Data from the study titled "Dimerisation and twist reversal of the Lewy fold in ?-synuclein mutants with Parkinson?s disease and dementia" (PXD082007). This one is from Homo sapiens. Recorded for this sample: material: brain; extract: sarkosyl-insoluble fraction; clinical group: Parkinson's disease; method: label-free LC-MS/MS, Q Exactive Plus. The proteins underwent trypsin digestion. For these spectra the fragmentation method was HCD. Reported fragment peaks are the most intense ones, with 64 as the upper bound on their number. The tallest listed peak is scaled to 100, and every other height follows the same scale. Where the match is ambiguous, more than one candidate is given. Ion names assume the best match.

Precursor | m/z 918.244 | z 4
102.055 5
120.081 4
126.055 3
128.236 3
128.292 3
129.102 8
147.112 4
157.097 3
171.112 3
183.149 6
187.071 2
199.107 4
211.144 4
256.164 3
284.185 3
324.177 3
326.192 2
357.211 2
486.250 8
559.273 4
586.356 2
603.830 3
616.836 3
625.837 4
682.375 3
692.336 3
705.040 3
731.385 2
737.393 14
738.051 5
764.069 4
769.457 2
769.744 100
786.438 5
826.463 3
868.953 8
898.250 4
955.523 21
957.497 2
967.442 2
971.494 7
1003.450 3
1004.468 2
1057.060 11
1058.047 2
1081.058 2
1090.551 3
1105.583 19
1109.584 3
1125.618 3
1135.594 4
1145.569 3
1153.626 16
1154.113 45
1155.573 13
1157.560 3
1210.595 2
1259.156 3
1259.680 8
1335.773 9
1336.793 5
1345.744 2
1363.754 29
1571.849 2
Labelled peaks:
y1 147.112
y16 1571.849
y16(2+) 786.438
y21(2+) 1057.060
y21(3+) 705.040
y22(2+) 1105.583
y22(3+) 737.393
y23(2+) 1154.113
y23(3+) 769.744
b7 769.457
b9 955.523
b11 1153.626
b12(2+) 625.837
b13 1363.754
b13(2+) 682.375
y1-H2O 129.102
b11-H2O 1135.594
b12-H2O(2+) 616.836
b13-H2O 1345.744
a11 1125.618
internal VG 157.097
internal LG 171.112
internal PL-CO 183.149
internal EG 187.071
internal PT 199.107
internal PL 211.144
E immonium 102.055
Best candidate: RLLEGSLGEPTPLPPPTSQQPPVGAPHRASGTSPLK (prob. 90%)
Mods: none; Theoretical neutral mass: 3668.9638 Da; Intensity explained: 70%; Bond coverage: 9 of 35; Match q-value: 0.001; Protein match: Protein bassoon (BSN, Q9UPA5); Residues: 519-554; Species: Homo sapiens